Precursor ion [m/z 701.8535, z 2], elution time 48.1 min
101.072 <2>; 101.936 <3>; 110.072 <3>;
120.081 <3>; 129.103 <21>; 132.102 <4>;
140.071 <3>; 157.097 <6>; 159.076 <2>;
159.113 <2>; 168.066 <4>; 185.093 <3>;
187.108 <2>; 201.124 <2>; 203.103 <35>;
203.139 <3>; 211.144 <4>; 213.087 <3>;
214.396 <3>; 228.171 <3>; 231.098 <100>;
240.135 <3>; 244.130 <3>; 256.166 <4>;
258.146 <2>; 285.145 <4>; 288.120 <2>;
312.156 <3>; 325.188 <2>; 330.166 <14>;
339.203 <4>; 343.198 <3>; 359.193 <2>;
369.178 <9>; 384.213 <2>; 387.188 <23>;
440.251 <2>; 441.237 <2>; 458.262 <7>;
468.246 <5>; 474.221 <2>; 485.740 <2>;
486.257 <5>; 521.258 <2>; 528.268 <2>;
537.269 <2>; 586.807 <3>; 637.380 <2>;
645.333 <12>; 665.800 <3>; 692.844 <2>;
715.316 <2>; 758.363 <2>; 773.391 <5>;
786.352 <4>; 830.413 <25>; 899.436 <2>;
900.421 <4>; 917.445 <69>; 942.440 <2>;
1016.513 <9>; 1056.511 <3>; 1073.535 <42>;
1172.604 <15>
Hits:
- TEVGVSGQGRDNAL - almost certain
Formula: C56H95N19O23; From protein: Protein unc-45 homolog A (UNC45A, Q9H3U1); Protein positions: 303-316; Species: Homo sapiens; Precursor neutral mass: 1401.692 Da; Stretches of unproven order: T1-E2, G9-N12
Fragment matches:
ion	m/z
immonium Q	101.072
internal VG-CO	129.103
y_1	132.102
internal VG	157.097
internal VS-CO	159.113
internal VS	187.108
a_2	203.103
y_2	203.139
b_2-H2O	213.087
b_2	231.098
internal GVS	244.130
internal VGV	256.166
b_3-H2O	312.156
b_3	330.166
internal VGVS	343.198
a_4	359.193
b_4-H2O	369.178
b_4	387.188
a_5	458.262
b_5-H2O	468.246
b_5	486.257
y_11-H2O 2+	528.268
y_11 2+	537.269
y_12 2+	586.807
y_6	645.333
precursor-H2O 2+	692.844
b_8	758.363
y_7	773.391
y_8	830.413
y_9-H2O	899.436
y_9-NH3	900.421
y_9	917.445
y_10	1016.513
y_11-NH3	1056.511
y_11	1073.535
y_12	1172.604

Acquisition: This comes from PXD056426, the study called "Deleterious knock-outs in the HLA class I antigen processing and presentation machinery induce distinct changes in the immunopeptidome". The sample was prepared from Homo sapiens. Sample details: strain: HAP1; material: cultured cells; extract: HLA class I immunopeptides (W6/32 immunoprecipitation). The experiment did not involve protease digestion of the sample. The fragmentation method was HCD, and the measurements were made on Q Exactive HF.